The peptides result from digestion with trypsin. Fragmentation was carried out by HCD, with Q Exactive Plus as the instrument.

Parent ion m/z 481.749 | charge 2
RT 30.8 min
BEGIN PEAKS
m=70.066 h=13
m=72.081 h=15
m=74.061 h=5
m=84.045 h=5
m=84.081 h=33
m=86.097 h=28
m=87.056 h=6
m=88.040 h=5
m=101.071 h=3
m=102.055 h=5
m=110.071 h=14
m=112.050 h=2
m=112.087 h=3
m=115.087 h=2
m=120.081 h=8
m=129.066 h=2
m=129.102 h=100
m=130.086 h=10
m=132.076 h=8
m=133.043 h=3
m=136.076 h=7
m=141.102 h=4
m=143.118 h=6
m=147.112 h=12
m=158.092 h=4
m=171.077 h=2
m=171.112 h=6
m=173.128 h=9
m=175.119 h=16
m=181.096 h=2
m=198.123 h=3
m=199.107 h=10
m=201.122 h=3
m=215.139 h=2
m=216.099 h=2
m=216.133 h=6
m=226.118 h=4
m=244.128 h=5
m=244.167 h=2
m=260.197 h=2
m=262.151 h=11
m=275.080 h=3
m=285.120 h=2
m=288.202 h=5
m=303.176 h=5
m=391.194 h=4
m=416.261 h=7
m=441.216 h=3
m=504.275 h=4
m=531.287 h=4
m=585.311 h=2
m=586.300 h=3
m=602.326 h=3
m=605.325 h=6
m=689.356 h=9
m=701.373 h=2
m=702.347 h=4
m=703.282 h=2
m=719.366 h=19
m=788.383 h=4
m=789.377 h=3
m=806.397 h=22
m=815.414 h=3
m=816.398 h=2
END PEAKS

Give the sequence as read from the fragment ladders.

The precursor, m/z 481.749 with charge state 2+, has neutral mass 961.483 Da.

y series, C-terminal end first, starting from the mass of water plus a proton (19.018):
y1 175.119: +156.101 = R
y2 262.151: +87.032 = S
y3 391.194: +129.043 = E
y4 504.275: +113.081 = L/I
y5 605.325: +101.050 = T
y6 719.366: +114.041 = N
y7 806.397: +87.031 = S
Delta mass, final y ion to intact peptide (MH+): 156.09 = V with the terminal +57.02

b-ion ladder, read starting at the N-terminus, from a single proton (1.007):
b2 244.128: +243.121 = possibly D + K, or G + W, or R + S (order not shown)
b? 788.383: +544.255 = an unassigned stretch
MH+ minus water minus the last b ion: 156.10 = R

Peptide matched to the spectrum: (+57.02)-VSNTLESR, computed mass 961.483 Da. These steps cannot tell L from I.

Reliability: fairly confident
Fragment annotation:
imm(V) 72.08
imm(T) 74.06
imm(E-H2O) 84.05
imm(L/I) 86.10
imm(N) 87.06
imm(E) 102.06
imm(R-NH3) 112.09
a1 129.10
y1-NH3 158.09
y1 175.12
internal-TL 215.14
internal-NT 216.10
a2 216.13
b2-H2O 226.12
b2 244.13
y2 262.15
y3 391.19
b4-H2O 441.22
y4 504.28
y5 605.33
y6-NH3 702.35
y6 719.37
b7 788.38
y7-NH3 789.38
y7 806.40